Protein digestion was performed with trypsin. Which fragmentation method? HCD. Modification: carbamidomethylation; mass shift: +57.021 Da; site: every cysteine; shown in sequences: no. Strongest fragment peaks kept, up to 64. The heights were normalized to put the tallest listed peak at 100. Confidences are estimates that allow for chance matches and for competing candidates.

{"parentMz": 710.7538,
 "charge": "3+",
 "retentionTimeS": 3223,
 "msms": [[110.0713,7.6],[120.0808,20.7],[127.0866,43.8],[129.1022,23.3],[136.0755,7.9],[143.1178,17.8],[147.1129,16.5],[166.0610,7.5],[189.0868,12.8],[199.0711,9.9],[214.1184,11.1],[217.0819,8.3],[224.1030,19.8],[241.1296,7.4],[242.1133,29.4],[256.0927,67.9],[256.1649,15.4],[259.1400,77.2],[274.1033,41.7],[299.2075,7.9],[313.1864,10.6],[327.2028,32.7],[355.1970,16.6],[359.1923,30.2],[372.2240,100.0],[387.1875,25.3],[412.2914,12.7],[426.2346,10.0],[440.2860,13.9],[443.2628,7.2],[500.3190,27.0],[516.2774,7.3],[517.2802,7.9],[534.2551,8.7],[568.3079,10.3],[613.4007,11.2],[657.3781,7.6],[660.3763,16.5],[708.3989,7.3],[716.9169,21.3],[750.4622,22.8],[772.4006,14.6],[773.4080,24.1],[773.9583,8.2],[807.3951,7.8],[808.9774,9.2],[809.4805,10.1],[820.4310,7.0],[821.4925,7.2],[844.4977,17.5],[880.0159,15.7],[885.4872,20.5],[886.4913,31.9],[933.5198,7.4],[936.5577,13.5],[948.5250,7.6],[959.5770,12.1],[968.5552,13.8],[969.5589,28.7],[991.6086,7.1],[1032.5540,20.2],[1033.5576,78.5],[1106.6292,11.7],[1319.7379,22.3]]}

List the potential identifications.
[+43.0058]-SKLAAAILGGVDQIHIKPGAK - 0.98

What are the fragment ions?
147.1129 [y1] | 500.3190 [y5] | 613.4007 [y6] | 750.4622 [y7] | 991.6086 [y9] | 1106.6292 [y10] | 1319.7379 [y13] | 660.3763 [y13^2] | 716.9169 [y14^2] | 808.9774 [y16^2] | 844.4977 [y17^2] | 936.5577 [y19^2] | 259.1400 [b2] | 372.2240 [b3] | 443.2628 [b4] | 880.0159 [b17^2] | 129.1022 [y1-18] | 708.3989 [y14-17^2] | 241.1296 [b2-18] | 242.1133 [b2-17] | 355.1970 [b3-17] | 426.2346 [b4-17] | 568.3079 [b6-17] | 214.1184 [int(AAA)] | 256.1649 [int(LAA)] | 327.2028 [int(LAAA)] | 110.0713 [H immonium] | 809.4805 [y16^2 13C]

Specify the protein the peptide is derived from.
rRNA 2'-O-methyltransferase fibrillarin (FBL, P22087), residues 142 to 162.

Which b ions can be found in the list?
b2, b3, b4 and b17.